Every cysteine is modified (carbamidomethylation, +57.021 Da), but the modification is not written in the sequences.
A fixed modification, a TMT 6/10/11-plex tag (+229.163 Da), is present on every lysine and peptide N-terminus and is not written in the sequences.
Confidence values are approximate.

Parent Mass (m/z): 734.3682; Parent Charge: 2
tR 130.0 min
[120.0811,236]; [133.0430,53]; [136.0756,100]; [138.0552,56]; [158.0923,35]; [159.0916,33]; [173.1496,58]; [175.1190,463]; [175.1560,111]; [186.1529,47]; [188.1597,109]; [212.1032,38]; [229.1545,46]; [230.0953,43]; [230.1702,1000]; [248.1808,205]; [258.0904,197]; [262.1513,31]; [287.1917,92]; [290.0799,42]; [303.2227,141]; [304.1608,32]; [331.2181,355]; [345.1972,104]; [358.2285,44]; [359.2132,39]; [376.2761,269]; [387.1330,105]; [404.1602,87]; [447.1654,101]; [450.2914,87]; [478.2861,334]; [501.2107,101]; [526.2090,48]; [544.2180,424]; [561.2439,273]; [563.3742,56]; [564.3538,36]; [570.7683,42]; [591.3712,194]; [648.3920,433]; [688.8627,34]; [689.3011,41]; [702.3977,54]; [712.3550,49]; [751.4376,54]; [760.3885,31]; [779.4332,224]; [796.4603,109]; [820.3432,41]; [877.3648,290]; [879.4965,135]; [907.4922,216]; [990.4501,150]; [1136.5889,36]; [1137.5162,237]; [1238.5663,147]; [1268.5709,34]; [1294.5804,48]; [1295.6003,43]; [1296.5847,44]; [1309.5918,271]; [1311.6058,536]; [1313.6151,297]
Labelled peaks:
120.08 immonium F
133.04 immonium C(cam)
158.09 y1-NH3
175.12 y1
230.10 internal PC-CO
230.17 cleaved tag
258.09 internal PC
290.08 internal CE
303.22 a1
304.16 y2
331.22 b1
387.13 internal PCE
447.17 y3-NH3
450.29 a2
478.29 b2
544.22 y4-NH3
561.24 y4
563.37 a3
591.37 b3
648.39 b4
689.30 y5
751.44 a5
779.43 b5
820.34 y6
877.36 y7
879.50 a6
907.49 b6
990.45 y8
1137.52 y9
Call: TFLGMQPCER
Probability: 99%
Alternative assignments: none close
PTMs: only the fixed ones
Theoretical neutral mass: 1466.7213 Da
Share of listed intensity explained: 64%
From protein: Coatomer subunit gamma-2 (COPG2, Q9UBF2)
Protein positions: 803-812
Taxon: Homo sapiens
Measured neutral mass: 1466.722 Da

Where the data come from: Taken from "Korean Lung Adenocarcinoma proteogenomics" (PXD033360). The origin of the sample is Homo sapiens. Conditions of this sample: material: lung tissue; clinical group: never-smoker lung adenocarcinoma without EGFR or ALK alteration; extract: tryptic peptides, high-pH reversed-phase fraction, global proteome; fraction: 10. Proteins were proteolysed with trypsin. The mass spectrometer used was Q Exactive, with HCD as the fragmentation method.